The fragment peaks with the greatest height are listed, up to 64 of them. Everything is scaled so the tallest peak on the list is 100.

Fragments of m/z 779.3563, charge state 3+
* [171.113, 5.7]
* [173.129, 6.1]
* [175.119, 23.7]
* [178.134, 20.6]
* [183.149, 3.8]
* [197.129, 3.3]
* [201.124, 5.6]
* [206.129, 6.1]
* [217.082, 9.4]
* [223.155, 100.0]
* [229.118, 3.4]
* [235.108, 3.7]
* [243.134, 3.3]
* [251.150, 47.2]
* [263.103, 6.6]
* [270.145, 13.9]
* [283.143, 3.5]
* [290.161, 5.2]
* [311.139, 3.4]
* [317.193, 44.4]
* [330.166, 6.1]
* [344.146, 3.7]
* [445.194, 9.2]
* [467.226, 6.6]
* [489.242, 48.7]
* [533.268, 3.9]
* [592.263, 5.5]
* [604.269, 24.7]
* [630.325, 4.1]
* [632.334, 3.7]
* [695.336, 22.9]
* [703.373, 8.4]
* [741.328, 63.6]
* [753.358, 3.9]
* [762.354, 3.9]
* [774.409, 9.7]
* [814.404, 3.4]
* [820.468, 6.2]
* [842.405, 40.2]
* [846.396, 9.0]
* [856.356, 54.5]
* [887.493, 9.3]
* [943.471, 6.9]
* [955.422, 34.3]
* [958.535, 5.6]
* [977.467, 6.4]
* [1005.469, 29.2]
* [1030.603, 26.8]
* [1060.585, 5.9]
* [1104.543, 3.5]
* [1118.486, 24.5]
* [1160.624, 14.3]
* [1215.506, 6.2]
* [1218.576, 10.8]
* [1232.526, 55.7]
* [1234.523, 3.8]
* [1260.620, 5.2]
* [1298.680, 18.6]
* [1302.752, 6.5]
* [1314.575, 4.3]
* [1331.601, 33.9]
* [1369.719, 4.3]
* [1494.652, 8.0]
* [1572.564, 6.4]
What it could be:
  HITDLDFYVNYVDHDGDAAR - 99%
Monoisotopic mass: 2335.0505 Da; Mass error: -1.5 ppm; Share of listed intensity explained: 75%; Backbone bonds with an ion: 14 of 19; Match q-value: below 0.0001; Observed mass: 2335.047 Da; Stretches of unproven order: H1-I2, T3-D4, L5-D6, G16-D17
Peaks accounted for:
175.119	y1
201.124	internal DL-CO
217.082	internal TD
223.155	a2
229.118	internal DL
235.108	internal DF-CO
251.150	b2
263.103	internal DF
283.143	internal FY-CO
311.139	internal FY
317.193	y3
330.166	internal ITD
344.146	internal DLD
445.194	internal TDLD
467.226	b4
489.242	y5
604.269	y6
695.336	b6
741.328	y7
842.405	b7
856.356	y8
955.422	y9
977.467	a8
1005.469	b8
1104.543	b9
1118.486	y10
1215.506	y11-NH3
1218.576	b10
1232.526	y11
1314.575	y12-NH3
1331.601	y12
1494.652	y13
Probably co-isolated: SSLYGPTEMAHTTAIAAVEAASR (3+), giving y5 533.268, y6 632.334, y7 703.373, y8 774.409, y9 887.493, y10 958.535, y12 1160.624

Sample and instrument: Species of origin: Schistosoma mansoni. Experimental condition: material: esophageal fragment; time: adult, 45 days after mouse infection. The enzyme used for digestion was trypsin.